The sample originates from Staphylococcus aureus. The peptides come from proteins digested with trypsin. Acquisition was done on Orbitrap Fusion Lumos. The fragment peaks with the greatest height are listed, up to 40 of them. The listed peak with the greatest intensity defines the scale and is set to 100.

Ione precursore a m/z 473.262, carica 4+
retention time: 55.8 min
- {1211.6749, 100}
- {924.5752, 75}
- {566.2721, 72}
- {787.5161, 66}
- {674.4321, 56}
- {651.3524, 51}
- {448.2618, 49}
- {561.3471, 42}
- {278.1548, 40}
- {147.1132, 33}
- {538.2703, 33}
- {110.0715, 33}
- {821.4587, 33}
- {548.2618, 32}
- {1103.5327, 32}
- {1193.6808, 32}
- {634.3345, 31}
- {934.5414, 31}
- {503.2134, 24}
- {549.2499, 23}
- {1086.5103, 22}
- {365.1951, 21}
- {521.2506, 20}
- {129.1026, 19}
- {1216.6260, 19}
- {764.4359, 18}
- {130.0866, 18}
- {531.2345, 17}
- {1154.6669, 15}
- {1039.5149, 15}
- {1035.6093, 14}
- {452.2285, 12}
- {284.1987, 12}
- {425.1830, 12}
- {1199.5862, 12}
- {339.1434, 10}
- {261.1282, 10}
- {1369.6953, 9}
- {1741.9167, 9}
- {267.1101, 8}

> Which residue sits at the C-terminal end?
Lysine (K)

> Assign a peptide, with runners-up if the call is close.
- LNHSNIGTEHLLLGLMK [99%]

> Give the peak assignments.
924.5752 y8, 566.2721 b5, 787.5161 y7, 674.4321 y6, 448.2618 y4, 561.3471 y5, 278.1548 y2, 147.1132 y1, 110.0715 immonium H, 548.2618 b5-H2O, 1103.5327 b10, 1193.6808 y11-H2O, 549.2499 b5-NH3, 1086.5103 b10-NH3, 365.1951 b3, 129.1026 y1-H2O, 1216.6260 b11, 130.0866 y1-NH3, 1154.6669 y10, 1035.6093 y9-H2O, 452.2285 b4, 284.1987 internal LLG, 425.1830 internal GTEH, 1199.5862 b11-NH3, 339.1434 internal NHS, 261.1282 y2-NH3, 267.1101 internal EH

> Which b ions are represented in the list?
b3, b4, b5, b10 and b11.

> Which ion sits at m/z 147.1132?
m/z 147.1132 is due to y1, that is, the last residue (K), charge 1+.